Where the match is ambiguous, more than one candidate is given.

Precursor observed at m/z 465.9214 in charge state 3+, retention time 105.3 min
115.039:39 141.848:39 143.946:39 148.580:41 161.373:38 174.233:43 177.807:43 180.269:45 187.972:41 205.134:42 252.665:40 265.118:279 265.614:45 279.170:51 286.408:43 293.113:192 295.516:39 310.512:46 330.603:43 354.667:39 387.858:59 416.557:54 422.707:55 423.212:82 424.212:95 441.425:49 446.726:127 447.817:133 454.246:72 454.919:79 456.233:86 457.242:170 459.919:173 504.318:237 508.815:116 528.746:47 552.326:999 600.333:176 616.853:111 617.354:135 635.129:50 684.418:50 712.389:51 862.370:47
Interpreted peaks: 252.665 y4^2, 265.118 a2, 279.170 y2, 293.113 b2, 446.726 b8^2, 459.919 precursor-18^3, 504.318 y4, 508.815 y9^2, 552.326 y10^2, 616.853 y11^2, 617.354 y11^2+i
Proposed sequence: YESLKGVDPKFL
Assignment confidence: 0.90
Also possible: nothing close
Elemental formula: C66H102N14O19; Mass error: -1.6 ppm; Explained intensity: 55%; Bond coverage: 5 of 11; Observed mass: 1394.742 Da

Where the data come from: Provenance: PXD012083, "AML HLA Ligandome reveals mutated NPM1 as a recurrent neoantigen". Species sampled: Homo sapiens. The study profiles HLA class I and class II (HLA-DR) ligandomes of primary acute myeloid leukemia tumor samples and two AML cell lines to look for endogenous neoantigens from recurrent shared mutations such as NPM1. Thirteen patient PBMC samples were each measured three times with complementary acquisition methods on an Orbitrap Elite, and the cell lines were measured on a Fusion Lumos. Cell lysis, HLA class I capture with W6/32 or HLA-DR capture with L243 on Protein A Sepharose, acetic acid elution, MWCO filtration, C18 StageTip desalting; nanoLC-MS/MS on in-house C18 columns, Orbitrap Elite (patients) or Fusion Lumos (cell lines). Sample conditions: material: peripheral blood mononuclear cells; clinical group: acute myeloid leukemia; extract: HLA-bound peptides (immunoprecipitation). No digest: the peptides were measured without adding a protease. Fragmentation method: CID.